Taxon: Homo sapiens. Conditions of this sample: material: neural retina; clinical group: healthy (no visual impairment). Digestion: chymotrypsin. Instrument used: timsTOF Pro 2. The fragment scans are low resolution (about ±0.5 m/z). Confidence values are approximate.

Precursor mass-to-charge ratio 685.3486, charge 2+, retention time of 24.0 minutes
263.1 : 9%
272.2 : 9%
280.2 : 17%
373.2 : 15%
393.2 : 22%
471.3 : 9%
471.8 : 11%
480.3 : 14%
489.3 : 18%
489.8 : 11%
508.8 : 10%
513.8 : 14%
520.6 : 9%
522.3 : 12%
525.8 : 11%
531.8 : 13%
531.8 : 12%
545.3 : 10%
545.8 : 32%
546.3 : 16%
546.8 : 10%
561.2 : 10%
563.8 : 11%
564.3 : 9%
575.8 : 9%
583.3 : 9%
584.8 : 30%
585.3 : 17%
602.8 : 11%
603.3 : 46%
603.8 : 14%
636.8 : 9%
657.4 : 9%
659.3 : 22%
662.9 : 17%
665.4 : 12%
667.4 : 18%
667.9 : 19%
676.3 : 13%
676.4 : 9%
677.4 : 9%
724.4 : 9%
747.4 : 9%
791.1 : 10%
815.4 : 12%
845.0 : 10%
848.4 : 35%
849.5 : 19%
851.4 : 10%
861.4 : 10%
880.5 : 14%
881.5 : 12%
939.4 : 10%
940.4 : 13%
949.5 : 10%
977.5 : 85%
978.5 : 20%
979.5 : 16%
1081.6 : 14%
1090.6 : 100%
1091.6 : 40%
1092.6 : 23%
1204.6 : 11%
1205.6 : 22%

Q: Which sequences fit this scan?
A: TSTTVRTTEINF
P(correct): 0.99

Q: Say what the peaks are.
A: 280.2 -> y2, 393.2 -> y3, 522.3 -> y4, 724.4 -> y6, 880.5 -> y7, 979.5 -> y8, 747.4 -> b7, 848.4 -> b8, 977.5 -> b9, 1090.6 -> b10, 545.8 -> b10++, 1204.6 -> b11, 263.1 -> y2-NH3, 272.2 -> b3-H2O, 373.2 -> b4-H2O, 676.3 -> parent-H2O++, 849.5 -> b8 isotope, 978.5 -> b9 isotope, 1091.6 -> b10 isotope

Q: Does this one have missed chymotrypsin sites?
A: Missed cleavages: none.

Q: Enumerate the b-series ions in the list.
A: b7, b8, b9, b10 and b11.

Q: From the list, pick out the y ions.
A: y2, y3, y4, y6, y7 and y8.

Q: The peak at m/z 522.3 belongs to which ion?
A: Identity of m/z 522.3: y4 - the last 4 residues (EINF), charge 1+.